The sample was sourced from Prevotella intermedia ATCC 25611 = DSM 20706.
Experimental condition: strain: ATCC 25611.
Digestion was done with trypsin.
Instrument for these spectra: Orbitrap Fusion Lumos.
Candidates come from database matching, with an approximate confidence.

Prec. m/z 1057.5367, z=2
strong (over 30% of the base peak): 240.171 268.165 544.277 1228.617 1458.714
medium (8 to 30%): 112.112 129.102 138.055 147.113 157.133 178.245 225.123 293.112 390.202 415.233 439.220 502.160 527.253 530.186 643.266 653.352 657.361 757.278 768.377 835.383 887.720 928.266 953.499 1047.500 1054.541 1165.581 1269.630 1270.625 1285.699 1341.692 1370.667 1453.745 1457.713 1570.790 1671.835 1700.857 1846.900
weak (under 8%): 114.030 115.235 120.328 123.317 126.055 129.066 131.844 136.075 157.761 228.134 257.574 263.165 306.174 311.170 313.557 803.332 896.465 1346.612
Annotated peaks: [(147.11, "y1"), (439.22, "y3"), (653.35, "y5"), (768.38, "y6"), (896.47, "y7"), (953.50, "y8"), (1054.54, "y9"), (1269.63, "y11"), (1370.67, "y12"), (1457.71, "y13"), (1570.79, "y14"), (1846.90, "y16"), (268.17, "b2"), (415.23, "b3"), (544.28, "b4"), (657.36, "b5"), (129.10, "y1-18"), (1165.58, "y10-17"), (527.25, "b4-17"), (112.11, "a1"), (240.17, "a2"), (293.11, "internal-YE"), (390.20, "internal-FEL"), (136.08, "imm. Y"), (1270.63, "y11 isotope"), (1458.71, "y13 isotope")]
Leading candidate: [+26.0157]-IQFELSTSQTGKDTLYEK - 85%; something else - 15%
PTMs: an acetaldehyde adduct on the N-terminus | Error: +0.4 ppm | Bond coverage: 13 of 17 | Precursor neutral mass: 2113.059 Da | Stretches of unproven order: I1-Q2, S8-Q9, T14-L15, Y16-E17